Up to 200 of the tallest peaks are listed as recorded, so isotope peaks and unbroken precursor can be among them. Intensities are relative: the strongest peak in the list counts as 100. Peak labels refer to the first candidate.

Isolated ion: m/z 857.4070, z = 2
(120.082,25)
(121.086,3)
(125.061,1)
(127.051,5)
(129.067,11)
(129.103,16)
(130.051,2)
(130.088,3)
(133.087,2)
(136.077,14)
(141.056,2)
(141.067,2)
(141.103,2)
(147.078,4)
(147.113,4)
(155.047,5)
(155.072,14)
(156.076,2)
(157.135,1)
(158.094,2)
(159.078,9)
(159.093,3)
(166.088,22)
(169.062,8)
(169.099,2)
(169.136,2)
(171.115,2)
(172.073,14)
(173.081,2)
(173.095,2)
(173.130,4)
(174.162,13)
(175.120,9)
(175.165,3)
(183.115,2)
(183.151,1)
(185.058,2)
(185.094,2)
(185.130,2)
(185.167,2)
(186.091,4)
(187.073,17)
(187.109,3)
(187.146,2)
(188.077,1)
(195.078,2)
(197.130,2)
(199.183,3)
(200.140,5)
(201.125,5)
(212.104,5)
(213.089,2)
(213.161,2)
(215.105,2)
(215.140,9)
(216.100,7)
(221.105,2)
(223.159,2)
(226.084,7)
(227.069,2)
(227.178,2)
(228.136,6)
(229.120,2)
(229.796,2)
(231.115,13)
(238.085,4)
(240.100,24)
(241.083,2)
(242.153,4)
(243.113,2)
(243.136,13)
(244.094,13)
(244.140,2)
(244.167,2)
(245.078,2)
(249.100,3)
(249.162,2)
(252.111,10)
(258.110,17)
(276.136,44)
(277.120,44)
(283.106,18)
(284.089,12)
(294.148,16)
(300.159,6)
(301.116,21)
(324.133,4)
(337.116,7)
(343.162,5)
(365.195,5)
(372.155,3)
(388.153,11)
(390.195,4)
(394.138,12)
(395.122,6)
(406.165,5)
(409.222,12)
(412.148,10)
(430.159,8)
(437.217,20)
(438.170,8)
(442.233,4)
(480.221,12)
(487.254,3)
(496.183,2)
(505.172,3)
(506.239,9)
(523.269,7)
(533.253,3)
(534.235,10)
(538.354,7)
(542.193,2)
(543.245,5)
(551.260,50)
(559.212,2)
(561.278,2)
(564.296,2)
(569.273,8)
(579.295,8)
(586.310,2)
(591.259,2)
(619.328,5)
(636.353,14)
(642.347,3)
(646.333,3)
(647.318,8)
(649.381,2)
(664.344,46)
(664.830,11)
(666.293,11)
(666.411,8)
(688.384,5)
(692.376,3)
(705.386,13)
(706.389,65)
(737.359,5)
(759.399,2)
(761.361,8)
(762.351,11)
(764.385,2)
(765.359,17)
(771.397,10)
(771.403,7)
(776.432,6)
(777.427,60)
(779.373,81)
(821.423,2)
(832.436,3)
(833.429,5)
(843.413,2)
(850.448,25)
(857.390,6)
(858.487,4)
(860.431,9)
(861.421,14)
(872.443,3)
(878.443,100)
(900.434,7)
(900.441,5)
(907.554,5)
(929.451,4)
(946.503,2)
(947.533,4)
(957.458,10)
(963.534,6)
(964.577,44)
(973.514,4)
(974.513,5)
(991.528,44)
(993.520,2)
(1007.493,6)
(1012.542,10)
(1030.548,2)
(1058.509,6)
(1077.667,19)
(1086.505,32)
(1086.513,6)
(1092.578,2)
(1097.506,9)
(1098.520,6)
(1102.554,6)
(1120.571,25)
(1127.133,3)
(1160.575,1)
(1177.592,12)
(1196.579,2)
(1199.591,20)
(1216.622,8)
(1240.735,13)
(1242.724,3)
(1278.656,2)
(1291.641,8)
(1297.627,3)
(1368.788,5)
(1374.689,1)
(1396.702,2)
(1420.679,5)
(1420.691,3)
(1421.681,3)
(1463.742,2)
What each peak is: y1 +F at 166.088; y2 +Q at 294.148; b2 +LG at 171.115; b3 +E at 300.159; b4 +H at 437.217; b5 +N at 551.260; b6 +I at 664.344; b7 +D at 779.373; b8 +V at 878.443; b9 +L at 991.528; b10 +E at 1120.571; b11 +G at 1177.592; b12 +N at 1291.641; b13 +E at 1420.679; y2-18 at 276.136; y2-17 at 277.120; y3-17 at 406.165; b5-18 at 533.253; b5-17 at 534.235; b6-17 at 647.318; b7-18 at 761.361; b7-17 at 762.351; b8-18 at 860.431; b8-17 at 861.421; b9-18 at 973.514; b10-18 at 1102.554; b11-17 at 1160.575; a4 at 409.222; a5 at 523.269; a6 at 636.353; a8 at 850.448; a9 at 963.534; a10 at 1092.578; int. EGN-18 at 283.106; int. EGN at 301.116; int. GEH at 324.133; int. NID at 343.162; int. HNI at 365.195; int. NEQ at 372.155; int. EGNE at 430.159; int. NIDV at 442.233; int. HNID at 480.221; immonium F at 120.082; immonium F 13C at 121.086; b13 13C at 1421.681
Likeliest peptide: LGEHNIDVLEGNEQF
Estimated confidence: high
PTMs: none; Precursor error: -0.7 ppm; Explained intensity: 43%; Backbone bonds with an ion: 13 of 14; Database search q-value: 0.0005; Protein: Trypsin (P00761); Residues: 58-72; Species: Sus scrofa; Specificity: one end was not made by the enzyme

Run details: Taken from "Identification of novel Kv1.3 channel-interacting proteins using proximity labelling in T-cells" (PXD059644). The sample was taken from Homo sapiens. Proteolysis: trypsin. MS used: Q Exactive. These are deconvoluted peaks, so an ion of higher charge, the precursor included, can appear at its 1+ m/z.